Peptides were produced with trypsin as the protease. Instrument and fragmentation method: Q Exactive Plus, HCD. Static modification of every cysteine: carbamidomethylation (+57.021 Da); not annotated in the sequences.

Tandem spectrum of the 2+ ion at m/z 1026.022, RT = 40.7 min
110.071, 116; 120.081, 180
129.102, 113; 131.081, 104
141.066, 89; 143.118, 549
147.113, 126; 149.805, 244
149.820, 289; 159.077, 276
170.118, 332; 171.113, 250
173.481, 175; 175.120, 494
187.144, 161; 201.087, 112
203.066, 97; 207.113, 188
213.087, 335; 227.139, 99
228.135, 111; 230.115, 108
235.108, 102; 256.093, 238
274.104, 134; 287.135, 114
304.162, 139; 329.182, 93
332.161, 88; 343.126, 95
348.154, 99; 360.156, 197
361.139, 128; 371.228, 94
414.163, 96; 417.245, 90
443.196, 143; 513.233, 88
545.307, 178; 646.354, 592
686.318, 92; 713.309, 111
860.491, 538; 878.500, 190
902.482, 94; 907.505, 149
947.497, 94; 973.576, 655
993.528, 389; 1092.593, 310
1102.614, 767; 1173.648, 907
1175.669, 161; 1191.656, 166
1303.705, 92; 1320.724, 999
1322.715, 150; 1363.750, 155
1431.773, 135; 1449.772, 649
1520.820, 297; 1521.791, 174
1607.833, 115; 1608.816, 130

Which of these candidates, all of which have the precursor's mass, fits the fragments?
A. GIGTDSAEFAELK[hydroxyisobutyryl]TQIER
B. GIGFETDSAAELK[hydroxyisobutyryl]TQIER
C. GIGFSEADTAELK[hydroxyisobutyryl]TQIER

Choice A (GIGTDSAEFAELK[hydroxyisobutyryl]TQIER).

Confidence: 90%
Fragment assignments: 120.081 imm F, 131.081 int GT-CO, 141.066 int GT-H2O, 143.118 a2, 159.077 int GT, 171.113 b2, 175.120 y1, 201.087 int AE, 203.066 int DS, 228.135 b3, 230.115 int TQ, 256.093 int GTD-H2O, 274.104 int GTD, 287.135 y2-NH3, 304.162 y2, 329.182 b4, 348.154 int AEF, 361.139 int GTDS, 417.245 y3, 513.233 b6-H2O, 545.307 y4, 646.354 y5, 713.309 b8-H2O, 860.491 y6, 973.576 y7, 1102.614 y8, 1173.648 y9, 1303.705 y10-NH3, 1320.724 y10, 1431.773 y11-H2O, 1449.772 y11, 1520.820 y12, 1607.833 y13